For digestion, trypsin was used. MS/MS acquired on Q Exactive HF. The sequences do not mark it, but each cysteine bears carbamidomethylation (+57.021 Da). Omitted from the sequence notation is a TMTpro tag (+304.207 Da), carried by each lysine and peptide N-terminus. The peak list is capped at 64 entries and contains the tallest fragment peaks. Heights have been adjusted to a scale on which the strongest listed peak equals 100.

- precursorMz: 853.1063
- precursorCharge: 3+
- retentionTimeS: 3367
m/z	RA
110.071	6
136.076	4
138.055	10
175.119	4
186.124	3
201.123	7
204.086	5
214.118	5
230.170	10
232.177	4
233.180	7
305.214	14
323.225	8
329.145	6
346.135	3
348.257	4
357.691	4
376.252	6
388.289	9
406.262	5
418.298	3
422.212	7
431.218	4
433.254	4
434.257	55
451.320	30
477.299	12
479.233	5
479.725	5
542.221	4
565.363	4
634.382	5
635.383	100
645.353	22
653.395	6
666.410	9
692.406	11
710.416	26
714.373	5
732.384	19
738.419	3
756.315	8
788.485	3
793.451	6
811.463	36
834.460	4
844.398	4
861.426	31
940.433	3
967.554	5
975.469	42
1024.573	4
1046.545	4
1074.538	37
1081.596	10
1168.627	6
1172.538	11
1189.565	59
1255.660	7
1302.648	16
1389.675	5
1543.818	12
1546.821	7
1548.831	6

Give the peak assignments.
y2-H2O (635.383), b8 (1189.565), b1 (434.257), b6 (975.469), b7 (1074.538), y4 (811.463), b5 (861.426), y1 (451.320), y3 (710.416), b3 (645.353), b4 (732.384), b9 (1302.648), cleaved tag (305.214), y3-H2O (692.406), b8-NH3 (1172.538), y8 (1081.596), y10 (1255.660), internal-IS (201.123), y2 (653.395), y4-H2O (793.451), internal-NVD (329.145), y9 (1168.627), b10 (1389.675), b4-H2O (714.373), y6 (967.554), internal-NV (214.118), a1 (406.262), y7 (1024.573), a7 (1046.545), b5-NH3 (844.398), internal-PNSEN (542.221), internal-NV-CO (186.124)

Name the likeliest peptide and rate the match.
1. EPNSENVDISSGGGVTGW[+15.9949]K (90%)

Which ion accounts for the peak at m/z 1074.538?
Peak m/z 1074.538 -> b7: the first 7 residues (EPNSENV), charge 1+.

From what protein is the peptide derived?
Ras-related protein Rab-10 (Rab10, P35281), residues 178 to 196 (other genes whose proteins hold it: 1).